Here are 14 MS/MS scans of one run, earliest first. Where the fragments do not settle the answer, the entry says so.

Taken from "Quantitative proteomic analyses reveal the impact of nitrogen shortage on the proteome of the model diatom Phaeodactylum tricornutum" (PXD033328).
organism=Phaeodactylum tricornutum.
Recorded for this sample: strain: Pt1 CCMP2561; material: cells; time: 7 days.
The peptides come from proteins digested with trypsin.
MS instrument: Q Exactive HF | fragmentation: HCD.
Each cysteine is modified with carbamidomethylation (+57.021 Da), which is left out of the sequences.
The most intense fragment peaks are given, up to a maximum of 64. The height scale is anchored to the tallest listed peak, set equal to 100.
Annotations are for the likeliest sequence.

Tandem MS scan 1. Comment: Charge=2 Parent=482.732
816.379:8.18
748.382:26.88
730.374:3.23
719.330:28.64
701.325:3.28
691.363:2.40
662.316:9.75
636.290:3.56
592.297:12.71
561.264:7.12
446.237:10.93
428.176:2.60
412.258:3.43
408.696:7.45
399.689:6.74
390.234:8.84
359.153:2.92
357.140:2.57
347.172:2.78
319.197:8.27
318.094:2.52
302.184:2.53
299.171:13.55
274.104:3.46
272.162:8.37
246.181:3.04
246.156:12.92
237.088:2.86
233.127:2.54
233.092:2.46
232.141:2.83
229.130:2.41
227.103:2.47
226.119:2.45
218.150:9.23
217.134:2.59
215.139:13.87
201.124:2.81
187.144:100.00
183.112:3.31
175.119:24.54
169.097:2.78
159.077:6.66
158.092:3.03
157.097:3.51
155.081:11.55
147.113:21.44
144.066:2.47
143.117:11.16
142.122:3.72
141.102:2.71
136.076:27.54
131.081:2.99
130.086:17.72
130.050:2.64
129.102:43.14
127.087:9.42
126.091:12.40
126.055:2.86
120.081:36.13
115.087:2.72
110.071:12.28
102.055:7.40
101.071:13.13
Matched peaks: none
Sequences that fit: unassigned
A peptide near this m/z would explain some peaks: TLGVSDATAK, 2+, precursor 481.76. Ions: y1 (147.113), b2 (215.139), y2 (218.150), b3 (272.162), y3 (319.197), y4 (390.234), y6 (592.297), y7 (691.363), y8 (748.382)

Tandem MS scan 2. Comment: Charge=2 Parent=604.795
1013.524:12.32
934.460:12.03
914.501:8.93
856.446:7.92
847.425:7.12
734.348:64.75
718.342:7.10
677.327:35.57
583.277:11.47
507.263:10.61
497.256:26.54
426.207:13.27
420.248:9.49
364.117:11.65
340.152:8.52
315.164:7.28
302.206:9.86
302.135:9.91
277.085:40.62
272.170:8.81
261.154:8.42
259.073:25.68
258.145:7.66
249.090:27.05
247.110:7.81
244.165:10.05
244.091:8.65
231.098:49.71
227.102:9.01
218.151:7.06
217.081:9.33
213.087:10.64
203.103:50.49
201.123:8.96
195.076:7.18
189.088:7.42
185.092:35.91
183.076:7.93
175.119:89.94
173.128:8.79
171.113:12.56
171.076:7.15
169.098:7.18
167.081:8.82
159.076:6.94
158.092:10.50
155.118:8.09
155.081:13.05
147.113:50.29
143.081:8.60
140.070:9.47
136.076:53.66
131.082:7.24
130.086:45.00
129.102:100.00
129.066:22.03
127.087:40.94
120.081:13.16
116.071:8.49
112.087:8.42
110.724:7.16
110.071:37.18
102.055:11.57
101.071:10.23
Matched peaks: y1-H2O (129.102), a2 (203.103), y1 (147.113), b2 (231.098), y1-NH3 (130.086), immonium E (102.055), b2-H2O (213.087), y4 (507.263), b3 (302.135), y9-CH4SO (914.501), y2 (261.154)
Sequences that fit:
1. TEAASLEM[Oxidation]VNK - more likely than not
Further peaks fit a co-eluting peptide: M[Oxidation]ESLGPCSSVK, 2+, precursor 605.78. Ions: b2 (277.085), b3 (364.117), y4 (420.248), y6 (677.327), y7 (734.348)

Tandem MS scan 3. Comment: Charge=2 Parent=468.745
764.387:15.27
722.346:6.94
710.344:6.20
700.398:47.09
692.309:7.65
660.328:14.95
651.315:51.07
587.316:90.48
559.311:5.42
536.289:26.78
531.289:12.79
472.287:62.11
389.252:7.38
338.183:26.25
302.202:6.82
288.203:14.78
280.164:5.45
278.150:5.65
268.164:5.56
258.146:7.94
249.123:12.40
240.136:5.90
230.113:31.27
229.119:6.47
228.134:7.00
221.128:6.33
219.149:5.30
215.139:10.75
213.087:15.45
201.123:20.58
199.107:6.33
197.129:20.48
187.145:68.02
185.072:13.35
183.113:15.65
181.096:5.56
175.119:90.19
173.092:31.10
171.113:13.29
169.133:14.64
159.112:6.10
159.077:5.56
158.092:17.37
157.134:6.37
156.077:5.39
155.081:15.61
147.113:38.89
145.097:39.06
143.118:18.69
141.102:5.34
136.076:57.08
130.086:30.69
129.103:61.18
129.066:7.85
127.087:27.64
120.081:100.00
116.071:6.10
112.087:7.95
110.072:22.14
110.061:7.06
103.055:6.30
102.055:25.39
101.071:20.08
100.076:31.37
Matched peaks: y1 (175.119), a2 (187.145), immonium Y (136.076), y4 (536.289), y2 (338.183), immonium E (102.055), b2-H2O (197.129), y1-NH3 (158.092), b2 (215.139), immonium R-NH3 (112.087), y6 (722.346)
Sequences that fit:
1. TLGEPTYR - about even

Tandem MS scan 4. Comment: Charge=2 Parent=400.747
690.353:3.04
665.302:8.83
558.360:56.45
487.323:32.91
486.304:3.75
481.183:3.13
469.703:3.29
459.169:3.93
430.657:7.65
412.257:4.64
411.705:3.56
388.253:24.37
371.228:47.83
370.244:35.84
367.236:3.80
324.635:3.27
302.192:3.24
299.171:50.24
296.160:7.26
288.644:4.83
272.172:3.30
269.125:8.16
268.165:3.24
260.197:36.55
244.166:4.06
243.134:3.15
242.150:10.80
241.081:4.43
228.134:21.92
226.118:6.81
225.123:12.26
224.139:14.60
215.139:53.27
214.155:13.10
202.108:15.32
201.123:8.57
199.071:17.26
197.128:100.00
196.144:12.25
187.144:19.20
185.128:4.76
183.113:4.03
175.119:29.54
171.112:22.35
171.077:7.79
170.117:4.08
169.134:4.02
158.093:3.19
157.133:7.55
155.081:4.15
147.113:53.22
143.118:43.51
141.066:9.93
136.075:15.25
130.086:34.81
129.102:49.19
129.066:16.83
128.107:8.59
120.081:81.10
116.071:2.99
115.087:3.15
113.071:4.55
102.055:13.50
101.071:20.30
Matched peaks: y5 (558.360), a2 (215.139), y1 (147.113), internal AVQ (299.171), y1-H2O (129.102), y3-NH3 (371.228), y2 (260.197), y3-H2O (370.244), y1-NH3 (130.086), y4 (487.323), y3 (388.253), immonium Q (101.071), a1 (102.055), b2-H2O (225.123), b3-H2O (296.160), internal LAVQ (412.257), y4²⁺ (244.166), b2 (243.134)
Sequences that fit:
1. ELAVQIK - highly likely
Chemical formula: C36H65N9O11; Calculated monoisotopic mass: 799.4804 Da

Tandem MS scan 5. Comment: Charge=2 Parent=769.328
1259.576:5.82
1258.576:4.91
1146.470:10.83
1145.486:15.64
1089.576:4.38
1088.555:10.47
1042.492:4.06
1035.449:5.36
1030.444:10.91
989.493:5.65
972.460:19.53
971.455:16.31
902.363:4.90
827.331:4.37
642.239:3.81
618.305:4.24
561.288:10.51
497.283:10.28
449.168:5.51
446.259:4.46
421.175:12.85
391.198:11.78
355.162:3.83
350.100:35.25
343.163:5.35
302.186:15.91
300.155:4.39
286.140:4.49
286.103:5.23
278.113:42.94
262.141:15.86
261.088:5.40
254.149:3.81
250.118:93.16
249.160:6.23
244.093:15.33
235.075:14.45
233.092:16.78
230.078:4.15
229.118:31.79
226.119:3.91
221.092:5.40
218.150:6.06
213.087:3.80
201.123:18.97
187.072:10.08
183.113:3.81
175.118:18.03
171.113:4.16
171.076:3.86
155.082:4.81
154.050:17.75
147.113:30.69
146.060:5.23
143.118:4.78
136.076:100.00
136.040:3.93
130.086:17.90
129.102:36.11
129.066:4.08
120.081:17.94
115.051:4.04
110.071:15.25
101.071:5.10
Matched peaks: none
Sequences that fit: none found

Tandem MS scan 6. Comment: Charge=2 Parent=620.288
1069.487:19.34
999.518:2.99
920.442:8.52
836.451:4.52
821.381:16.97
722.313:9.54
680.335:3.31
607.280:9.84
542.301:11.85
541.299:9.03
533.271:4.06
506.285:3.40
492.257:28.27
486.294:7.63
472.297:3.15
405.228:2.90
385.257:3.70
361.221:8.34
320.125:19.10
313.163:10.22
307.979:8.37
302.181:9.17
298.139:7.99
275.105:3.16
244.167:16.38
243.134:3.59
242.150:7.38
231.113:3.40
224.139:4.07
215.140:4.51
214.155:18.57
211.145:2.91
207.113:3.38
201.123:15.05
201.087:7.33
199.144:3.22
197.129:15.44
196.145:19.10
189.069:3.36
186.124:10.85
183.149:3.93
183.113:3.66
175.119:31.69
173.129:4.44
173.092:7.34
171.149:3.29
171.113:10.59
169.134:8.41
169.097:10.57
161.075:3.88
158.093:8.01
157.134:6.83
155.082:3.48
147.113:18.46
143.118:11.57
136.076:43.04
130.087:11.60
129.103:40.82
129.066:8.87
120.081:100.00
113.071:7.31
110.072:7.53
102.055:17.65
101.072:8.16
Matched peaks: immonium F (120.081), immonium Y (136.076), y1 (175.119), y4 (492.257), b3 (320.125), y7 (821.381), y5 (607.280), y6 (722.313), y8 (920.442), y1-NH3 (158.093)
Sequences that fit:
1. DGFVVDDGPYR - highly likely
Chemical formula: C55H78N14O19; Calculated monoisotopic mass: 1238.5568 Da

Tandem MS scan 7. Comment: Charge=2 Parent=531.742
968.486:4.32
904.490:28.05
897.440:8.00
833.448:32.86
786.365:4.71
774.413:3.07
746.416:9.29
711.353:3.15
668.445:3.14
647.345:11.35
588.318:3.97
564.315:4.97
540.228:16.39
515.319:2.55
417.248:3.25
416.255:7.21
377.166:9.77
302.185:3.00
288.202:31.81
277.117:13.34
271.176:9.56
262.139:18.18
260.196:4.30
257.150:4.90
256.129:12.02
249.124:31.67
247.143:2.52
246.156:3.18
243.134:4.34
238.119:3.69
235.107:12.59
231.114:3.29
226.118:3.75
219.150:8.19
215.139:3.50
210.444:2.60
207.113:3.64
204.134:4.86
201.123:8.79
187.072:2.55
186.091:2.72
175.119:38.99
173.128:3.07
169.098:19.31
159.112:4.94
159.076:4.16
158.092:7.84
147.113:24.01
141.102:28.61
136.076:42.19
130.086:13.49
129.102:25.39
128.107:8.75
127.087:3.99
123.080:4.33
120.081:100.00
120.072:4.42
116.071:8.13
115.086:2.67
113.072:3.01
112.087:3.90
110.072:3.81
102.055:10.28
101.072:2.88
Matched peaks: immonium F (120.081), immonium Y (136.076), a2 (249.124), y1-H2O (129.102), y1 (147.113), y2 (262.139), y4 (540.228), y1-NH3 (130.086), b2 (277.117), immonium E (102.055), y3 (377.166), y6 (786.365)
Sequences that fit:
1. FEFVYDDK - highly likely
Chemical formula: C51H67N9O16; Calculated monoisotopic mass: 1061.4706 Da

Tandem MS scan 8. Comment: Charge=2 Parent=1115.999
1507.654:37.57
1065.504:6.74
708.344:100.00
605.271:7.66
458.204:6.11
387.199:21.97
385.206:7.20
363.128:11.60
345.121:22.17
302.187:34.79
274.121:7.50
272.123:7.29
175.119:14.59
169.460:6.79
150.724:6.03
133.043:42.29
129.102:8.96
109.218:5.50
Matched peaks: y6 (708.344), immonium C(cam) (133.043), y13 (1507.654), b3-H2O (345.121), y3 (387.199), y1 (175.119), b3 (363.128), b5-H2O (605.271), internal CL (274.121), y9 (1065.504), b4-H2O (458.204)
Sequences that fit:
1. TTCLFTPTEDLEDPSHPDR - highly likely
Chemical formula: C94H143N25O36S; Calculated monoisotopic mass: 2229.9848 Da

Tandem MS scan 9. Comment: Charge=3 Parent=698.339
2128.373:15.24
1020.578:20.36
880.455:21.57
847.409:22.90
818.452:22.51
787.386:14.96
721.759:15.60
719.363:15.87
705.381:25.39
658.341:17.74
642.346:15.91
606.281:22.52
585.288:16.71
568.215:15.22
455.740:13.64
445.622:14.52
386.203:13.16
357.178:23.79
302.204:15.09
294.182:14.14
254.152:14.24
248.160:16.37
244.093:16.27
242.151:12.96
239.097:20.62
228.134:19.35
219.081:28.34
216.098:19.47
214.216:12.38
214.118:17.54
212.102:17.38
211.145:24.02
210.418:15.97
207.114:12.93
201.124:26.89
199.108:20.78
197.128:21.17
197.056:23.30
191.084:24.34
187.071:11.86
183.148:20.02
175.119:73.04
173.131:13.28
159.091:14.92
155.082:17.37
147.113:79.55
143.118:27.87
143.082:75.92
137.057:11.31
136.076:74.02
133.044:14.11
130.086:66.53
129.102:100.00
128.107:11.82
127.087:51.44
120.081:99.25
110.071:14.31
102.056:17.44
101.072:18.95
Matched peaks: y1-H2O (129.102), y1 (147.113), y1-NH3 (130.086), b2 (201.124), y9 (847.409), y6 (606.281), immonium Q (101.072), y7 (719.363), b8 (787.386), immonium C(cam) (133.044), a2 (173.131), b4 (386.203)
Sequences that fit:
1. LSQGCAAVISCVGAIGTADDK - highly likely
Chemical formula: C85H145N25O32S2; Calculated monoisotopic mass: 2091.9929 Da

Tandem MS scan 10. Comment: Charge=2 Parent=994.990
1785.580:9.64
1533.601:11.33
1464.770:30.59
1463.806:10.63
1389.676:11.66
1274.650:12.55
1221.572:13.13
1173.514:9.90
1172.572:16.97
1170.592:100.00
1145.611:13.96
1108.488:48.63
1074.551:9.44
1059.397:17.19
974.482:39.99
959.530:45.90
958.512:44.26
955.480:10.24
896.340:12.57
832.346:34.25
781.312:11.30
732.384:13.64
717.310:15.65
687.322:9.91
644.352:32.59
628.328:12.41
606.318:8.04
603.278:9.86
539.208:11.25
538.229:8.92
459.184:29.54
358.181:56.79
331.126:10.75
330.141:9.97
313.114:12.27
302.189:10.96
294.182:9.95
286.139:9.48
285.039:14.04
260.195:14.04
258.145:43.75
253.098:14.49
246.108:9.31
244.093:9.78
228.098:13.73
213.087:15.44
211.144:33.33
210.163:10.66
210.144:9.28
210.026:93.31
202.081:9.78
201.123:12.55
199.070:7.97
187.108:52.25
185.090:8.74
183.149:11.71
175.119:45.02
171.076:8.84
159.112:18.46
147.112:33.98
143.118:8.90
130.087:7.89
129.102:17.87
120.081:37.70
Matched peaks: b2 (187.108), b3 (258.145), y1 (147.112), a2 (159.112), y1-H2O (129.102), y2 (260.195), y10 (1145.611), y11 (1274.650), y1-NH3 (130.087)
Sequences that fit:
1. SVAVDENEADSIIRDDLK - about even

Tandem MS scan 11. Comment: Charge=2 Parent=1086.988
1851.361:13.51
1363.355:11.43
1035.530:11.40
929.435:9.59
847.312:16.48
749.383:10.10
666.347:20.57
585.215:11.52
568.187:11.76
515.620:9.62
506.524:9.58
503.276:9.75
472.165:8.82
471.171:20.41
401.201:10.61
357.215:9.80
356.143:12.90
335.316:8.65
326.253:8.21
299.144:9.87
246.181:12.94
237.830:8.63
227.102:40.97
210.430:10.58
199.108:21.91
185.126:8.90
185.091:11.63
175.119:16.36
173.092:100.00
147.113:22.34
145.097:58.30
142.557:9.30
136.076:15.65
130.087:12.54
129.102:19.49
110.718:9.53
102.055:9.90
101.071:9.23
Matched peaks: none
Sequences that fit: no reliable match

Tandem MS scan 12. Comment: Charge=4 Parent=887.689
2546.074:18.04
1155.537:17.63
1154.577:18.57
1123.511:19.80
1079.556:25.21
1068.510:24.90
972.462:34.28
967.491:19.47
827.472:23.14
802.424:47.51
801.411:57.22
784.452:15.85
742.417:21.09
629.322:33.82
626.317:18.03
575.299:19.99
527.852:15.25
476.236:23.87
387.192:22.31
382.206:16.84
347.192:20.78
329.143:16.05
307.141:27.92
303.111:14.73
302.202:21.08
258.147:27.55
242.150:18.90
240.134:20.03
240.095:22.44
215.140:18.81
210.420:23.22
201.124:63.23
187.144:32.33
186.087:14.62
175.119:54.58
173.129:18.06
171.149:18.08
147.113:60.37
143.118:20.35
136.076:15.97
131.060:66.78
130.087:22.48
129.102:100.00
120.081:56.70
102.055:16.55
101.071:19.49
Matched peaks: y1-H2O (129.102), y1 (147.113), b9 (972.462), b2 (258.147), y4 (476.236), y1-NH3 (130.087), b3 (387.192), y3 (347.192), b2-H2O (240.134), y5 (575.299), immonium Q (101.071), b11-H2O (1154.577), b6-H2O (626.317), a1 (102.055), internal EQA (329.143)
Sequences that fit:
1. EKETGVEQAVTIQGASNLNEKEVEEM[Oxidation]LVEAEK - about even

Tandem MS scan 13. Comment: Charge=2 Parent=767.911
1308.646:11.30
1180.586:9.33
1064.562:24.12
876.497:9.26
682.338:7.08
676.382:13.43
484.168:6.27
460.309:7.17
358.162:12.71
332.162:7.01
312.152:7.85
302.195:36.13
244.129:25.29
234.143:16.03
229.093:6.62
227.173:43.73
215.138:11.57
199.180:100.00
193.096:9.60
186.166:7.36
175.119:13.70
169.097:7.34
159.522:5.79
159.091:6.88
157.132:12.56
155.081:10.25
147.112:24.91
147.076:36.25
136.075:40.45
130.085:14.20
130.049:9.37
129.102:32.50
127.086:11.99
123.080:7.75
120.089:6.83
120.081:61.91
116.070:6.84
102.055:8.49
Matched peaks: a2 (199.180), b2 (227.173), y1-H2O (129.102), y1 (147.112), y2 (234.143), y1-NH3 (130.085), y6 (676.382), y12 (1308.646), y8 (876.497), immonium E (102.055), y4 (460.309)
Sequences that fit:
1. LLEDSTSLTDLLSK - highly likely
Chemical formula: C66H115N15O26; Calculated monoisotopic mass: 1533.8138 Da

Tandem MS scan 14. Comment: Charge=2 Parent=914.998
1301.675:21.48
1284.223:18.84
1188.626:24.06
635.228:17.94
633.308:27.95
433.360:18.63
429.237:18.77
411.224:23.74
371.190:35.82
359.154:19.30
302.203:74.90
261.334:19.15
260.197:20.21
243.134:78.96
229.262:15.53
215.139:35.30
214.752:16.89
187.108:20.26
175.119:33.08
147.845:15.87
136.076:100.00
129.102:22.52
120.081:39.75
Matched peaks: b2 (243.134), a2 (215.139), y5 (633.308), y12 (1188.626), b4-H2O (411.224), y1-H2O (129.102), y13 (1301.675), y2 (260.197), b4 (429.237)
Sequences that fit:
1. ELVSVISGGAVAIDEELK - highly likely
Chemical formula: C80H137N19O29; Calculated monoisotopic mass: 1827.9830 Da